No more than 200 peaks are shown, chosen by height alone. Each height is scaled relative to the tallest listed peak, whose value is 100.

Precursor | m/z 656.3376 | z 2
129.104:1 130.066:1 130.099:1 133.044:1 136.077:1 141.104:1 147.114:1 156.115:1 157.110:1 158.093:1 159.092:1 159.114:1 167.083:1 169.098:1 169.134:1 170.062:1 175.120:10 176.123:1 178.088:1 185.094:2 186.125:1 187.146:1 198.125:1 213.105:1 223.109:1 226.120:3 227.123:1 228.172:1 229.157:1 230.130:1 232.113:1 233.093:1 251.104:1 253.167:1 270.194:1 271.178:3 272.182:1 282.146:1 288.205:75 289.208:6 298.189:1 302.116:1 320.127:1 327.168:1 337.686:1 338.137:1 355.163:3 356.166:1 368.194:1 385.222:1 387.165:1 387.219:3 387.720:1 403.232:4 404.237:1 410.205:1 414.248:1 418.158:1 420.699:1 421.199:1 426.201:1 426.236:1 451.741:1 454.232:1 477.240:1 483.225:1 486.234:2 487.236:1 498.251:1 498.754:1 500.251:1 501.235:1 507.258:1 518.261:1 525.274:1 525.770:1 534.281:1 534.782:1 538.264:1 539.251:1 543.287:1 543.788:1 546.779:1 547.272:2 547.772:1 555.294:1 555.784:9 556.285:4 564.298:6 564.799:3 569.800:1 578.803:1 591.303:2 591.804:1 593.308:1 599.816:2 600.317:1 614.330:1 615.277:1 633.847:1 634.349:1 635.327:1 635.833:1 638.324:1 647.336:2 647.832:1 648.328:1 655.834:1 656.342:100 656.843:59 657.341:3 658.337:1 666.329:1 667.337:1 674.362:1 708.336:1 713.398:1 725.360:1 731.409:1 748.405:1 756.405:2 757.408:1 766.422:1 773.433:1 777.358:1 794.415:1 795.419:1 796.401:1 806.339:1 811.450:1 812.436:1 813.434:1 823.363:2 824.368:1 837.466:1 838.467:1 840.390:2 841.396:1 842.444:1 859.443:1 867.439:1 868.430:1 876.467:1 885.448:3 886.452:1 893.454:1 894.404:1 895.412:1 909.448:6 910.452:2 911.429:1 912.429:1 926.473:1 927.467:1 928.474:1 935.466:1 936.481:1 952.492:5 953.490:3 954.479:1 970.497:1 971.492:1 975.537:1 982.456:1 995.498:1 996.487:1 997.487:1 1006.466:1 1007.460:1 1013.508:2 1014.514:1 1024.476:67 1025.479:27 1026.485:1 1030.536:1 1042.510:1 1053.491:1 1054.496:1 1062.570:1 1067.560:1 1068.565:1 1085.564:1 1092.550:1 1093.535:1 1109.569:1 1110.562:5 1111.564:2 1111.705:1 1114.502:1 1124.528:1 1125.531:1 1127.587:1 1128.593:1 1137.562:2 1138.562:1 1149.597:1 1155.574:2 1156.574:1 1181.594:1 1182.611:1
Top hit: (ac)-AAPQEVRDDLR
ID confidence: 99%
Modified residues: acetylation on the N-terminus
Calculated monoisotopic mass: 1310.6579 Da
Precursor mass error: +2.1 ppm
Matched intensity: 88%
Bond coverage: 10 of 10
Species: Trichoplusia ni
Annotation: 656.342: p++, 288.205: y2, 1024.476: b9, 656.843: p++ isotope, 1025.479: b9 isotope, 175.120: y1, 555.784: y9-NH3++, 289.208: y2 isotope, 564.298: y9++, 909.448: b8, 1110.562: y9-NH3, 403.232: y3, 556.285: y9-NH3++ isotope, 226.120: internal-PQ, 885.448: y7-NH3, 387.219: y6++, 657.341: p++ 2nd isotope, 271.178: y2-NH3, 564.799: y9++ isotope, 355.163: internal-PQE, 1013.508: y8-NH3, 1137.562: b10, 1111.564: y9-NH3 isotope, 647.336: p-H2O++, 910.452: b8 isotope, 599.816: y10++, 756.405: y6-NH3, 591.303: y10-NH3++, 185.094: b2, 486.234: internal-VRDD, 158.093: y1-NH3, 1138.562: b10 isotope, 886.452: y7-NH3 isotope, 794.415: b7, 518.261: y4, 647.832: p-H2O++ isotope, 996.487: a9, 1014.514: y8-NH3 isotope, 1127.587: y9, 387.720: y6++ isotope, 1026.485: b9 2nd isotope, 1109.569: y9-H2O, 454.232: internal-PQEV, 600.317: y10++ isotope, 539.251: b5, 141.104: internal-AP-CO, 282.146: b3, 198.125: internal-PQ-CO, 591.804: y10-NH3++ isotope, 1128.593: y9 isotope, 1006.466: b9-H2O, 426.201: internal-APQE, 500.251: y4-H2O, 157.110: y1-H2O, 176.123: y1 isotope, 773.433: y6, 169.098: internal-AP, 997.487: a9 isotope, 404.237: y3 isotope, 1181.594: y10-NH3, 270.194: y2-H2O, 795.419: b7 isotope, 507.258: y8-NH3++, 757.408: y6-NH3 isotope, 648.328: p-H2O++ 2nd isotope, 387.165: internal-RDD, 451.741: y7++, 1030.536: y8, 356.166: internal-PQE isotope, 337.686: y5++, 501.235: y4-NH3, 638.324: b6, 167.083: b2-H2O, 674.362: y5, 555.294: y9-H2O++, 385.222: y3-H2O, 272.182: y2-NH3 isotope, 725.360: internal-PQEVRD, 227.123: internal-PQ isotope, 487.236: internal-VRDD isotope, 410.205: b4, 766.422: a7

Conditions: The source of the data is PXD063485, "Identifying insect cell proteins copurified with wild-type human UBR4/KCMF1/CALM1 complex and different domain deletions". Sample origin: Trichoplusia ni. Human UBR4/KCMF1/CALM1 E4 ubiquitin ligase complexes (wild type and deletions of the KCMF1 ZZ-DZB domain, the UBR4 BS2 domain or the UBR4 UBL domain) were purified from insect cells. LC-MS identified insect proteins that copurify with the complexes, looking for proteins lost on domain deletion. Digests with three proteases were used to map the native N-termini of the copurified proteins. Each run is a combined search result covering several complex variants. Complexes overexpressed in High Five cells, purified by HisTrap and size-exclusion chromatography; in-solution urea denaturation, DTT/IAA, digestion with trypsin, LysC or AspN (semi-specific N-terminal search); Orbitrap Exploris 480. The sample: strain: High Five cells; material: purified recombinant human UBR4/KCMF1/CALM1 complex with copurified insect proteins; extract: HisTrap affinity and size-exclusion purification. Proteins were digested with trypsin. Spectra were acquired by HCD fragmentation; the instrument was Orbitrap Exploris 480.